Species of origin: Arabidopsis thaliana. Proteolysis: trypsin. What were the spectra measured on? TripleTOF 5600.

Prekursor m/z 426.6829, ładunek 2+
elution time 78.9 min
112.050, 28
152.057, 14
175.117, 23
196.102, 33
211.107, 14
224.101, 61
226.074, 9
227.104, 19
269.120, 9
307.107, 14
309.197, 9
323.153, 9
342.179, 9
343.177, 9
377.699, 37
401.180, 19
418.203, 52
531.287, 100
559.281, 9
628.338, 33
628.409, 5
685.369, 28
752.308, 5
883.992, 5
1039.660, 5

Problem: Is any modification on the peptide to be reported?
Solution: Reportable modification: yes; phosphorylation on S1.

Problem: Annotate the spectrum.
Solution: 175.12 is y1, 224.10 is b3-H3PO4, 401.18 is y3-NH3, 418.20 is y3, 531.29 is y4, 628.34 is y5

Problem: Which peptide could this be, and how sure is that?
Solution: S(ph)GPLNER
Confidence: 99%

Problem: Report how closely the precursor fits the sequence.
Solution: Since the calculated m/z is 426.6842, the error works out to -3.0 ppm.

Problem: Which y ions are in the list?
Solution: y1, y3, y4 and y5.

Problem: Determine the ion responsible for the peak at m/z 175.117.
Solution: Assignment for m/z 175.117: y1, i.e. the last residue (R), charge 1+.